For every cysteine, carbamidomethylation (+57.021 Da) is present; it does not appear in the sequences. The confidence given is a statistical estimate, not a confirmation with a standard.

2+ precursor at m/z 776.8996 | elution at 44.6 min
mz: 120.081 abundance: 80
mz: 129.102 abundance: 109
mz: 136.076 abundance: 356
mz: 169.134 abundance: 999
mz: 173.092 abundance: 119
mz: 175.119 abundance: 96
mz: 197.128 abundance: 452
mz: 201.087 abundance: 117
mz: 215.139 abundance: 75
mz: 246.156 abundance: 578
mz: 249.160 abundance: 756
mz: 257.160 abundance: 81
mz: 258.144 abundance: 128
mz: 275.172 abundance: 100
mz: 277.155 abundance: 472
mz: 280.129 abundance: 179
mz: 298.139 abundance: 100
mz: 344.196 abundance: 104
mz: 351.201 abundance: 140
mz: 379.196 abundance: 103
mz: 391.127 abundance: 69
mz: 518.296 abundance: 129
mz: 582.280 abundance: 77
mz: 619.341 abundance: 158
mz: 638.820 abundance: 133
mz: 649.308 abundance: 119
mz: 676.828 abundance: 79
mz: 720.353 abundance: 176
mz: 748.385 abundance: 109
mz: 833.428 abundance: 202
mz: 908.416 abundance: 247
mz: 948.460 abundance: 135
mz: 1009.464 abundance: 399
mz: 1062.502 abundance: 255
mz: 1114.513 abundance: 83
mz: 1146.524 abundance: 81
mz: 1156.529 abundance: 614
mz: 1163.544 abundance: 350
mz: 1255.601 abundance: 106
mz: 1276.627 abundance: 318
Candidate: YILTNDLACKDAR
Assignment confidence: good, 90%
Formula: C66H109N19O22S
Calculated mass: 1551.7715 Da
Precursor error: +8.4 ppm
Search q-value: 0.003
Protein match: Sushi, von Willebrand factor type A, EGF and pentraxin domain-containing protein 1 (DPMN_153624, A0A9D4J685)
Species: Dreissena polymorpha
Residues the ladder does not order: Y1-I2, C9-D11
Fragment assignments: y1 (175.119); y2 (246.156); y5 (649.308); y8 (948.460); y9 (1062.502); y10 (1163.544); y10^2 (582.280); y11 (1276.627); y11^2 (638.820); b2 (277.155); b6 (720.353); b7 (833.428); y10-NH3 (1146.524); a2 (249.160); internal-LT-H2O (197.128); internal-LT (215.139); imm Y (136.076)

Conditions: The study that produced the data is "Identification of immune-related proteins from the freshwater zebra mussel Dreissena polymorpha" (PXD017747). Sample source (organism): Dreissena polymorpha. The digest was prepared with trypsin. Instrument used: Q Exactive HF.